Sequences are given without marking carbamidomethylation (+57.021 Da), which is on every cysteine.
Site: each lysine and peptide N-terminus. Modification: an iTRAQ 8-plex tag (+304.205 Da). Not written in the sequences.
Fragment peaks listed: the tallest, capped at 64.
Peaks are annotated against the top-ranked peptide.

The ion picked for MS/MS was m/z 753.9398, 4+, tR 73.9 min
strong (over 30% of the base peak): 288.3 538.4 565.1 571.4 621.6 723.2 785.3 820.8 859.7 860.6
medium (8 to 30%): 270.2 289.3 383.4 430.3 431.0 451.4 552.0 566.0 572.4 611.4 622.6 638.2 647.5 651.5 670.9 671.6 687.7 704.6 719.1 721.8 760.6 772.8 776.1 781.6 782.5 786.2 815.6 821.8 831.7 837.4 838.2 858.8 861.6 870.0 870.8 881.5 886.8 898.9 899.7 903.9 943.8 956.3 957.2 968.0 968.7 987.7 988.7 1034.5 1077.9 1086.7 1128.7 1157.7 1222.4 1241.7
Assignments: y2 = 288.3; y5 = 571.4; y7++ = 552.0; y9++ = 638.2; y10++ = 687.7; y11++ = 723.2; y12++ = 772.8; y13++ = 837.4; y14++ = 886.8; y18++ = 1077.9; y18+++ = 719.1; b3 = 647.5; b4 = 760.6; b5 = 859.7; b8 = 1128.7; b8++ = 565.1; b9 = 1241.7; b9++ = 621.6; b12++ = 785.3; b13++ = 820.8; b14++ = 870.0; b15++ = 898.9; b16++ = 956.3; y5 iso1 = 572.4; b5 iso1 = 860.6
Possible sequences: {"ARDIVPGDIVEVAVGDKVPADLR": "tentative", "ARDIVPGDIVEVAVGDKVPADIR": "tentative"}
Leucine and isoleucine cannot be told apart here.
Observed mass: 3011.730 Da

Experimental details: The sample material stems from Rattus rattus. Experimental condition: material: INS-1E insulinoma cells; strain: INS-1E. Digest: trypsin. Recorded with CID fragmentation (instrument: LTQ Orbitrap Velos). Fragments were measured at unit resolution, so match them within 0.5 m/z.